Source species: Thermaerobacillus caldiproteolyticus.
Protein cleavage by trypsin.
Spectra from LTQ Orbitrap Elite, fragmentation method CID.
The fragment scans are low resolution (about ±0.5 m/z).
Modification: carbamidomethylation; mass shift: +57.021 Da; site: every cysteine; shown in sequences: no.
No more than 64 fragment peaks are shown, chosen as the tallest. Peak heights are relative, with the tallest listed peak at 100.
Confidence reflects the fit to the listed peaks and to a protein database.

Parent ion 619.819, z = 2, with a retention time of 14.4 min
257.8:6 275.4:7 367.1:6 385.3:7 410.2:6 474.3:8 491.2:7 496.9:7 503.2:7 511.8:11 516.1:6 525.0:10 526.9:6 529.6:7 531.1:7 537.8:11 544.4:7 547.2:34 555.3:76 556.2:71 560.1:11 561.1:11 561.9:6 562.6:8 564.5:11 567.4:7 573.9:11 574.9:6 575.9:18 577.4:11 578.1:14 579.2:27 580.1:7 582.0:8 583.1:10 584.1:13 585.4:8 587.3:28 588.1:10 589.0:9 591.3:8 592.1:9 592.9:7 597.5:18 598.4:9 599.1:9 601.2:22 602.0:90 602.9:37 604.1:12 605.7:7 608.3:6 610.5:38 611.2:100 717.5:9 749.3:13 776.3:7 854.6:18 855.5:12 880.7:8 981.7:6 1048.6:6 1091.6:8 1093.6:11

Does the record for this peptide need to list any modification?
No reportable modification.

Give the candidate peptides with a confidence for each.
KETMNIHHTK
Chance of being right: 0.99
Could also be: none

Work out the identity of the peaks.
367.1: y3-H2O
385.3: y3
491.2: y8 2+
547.2: b9 2+ or y9-H2O 2+
587.3: b5-NH3
588.1: b5-NH3 isotope
611.2: precursor-H2O 2+
717.5: b6
749.3: y6

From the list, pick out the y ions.
y3, y6 and y8.

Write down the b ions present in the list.
b6.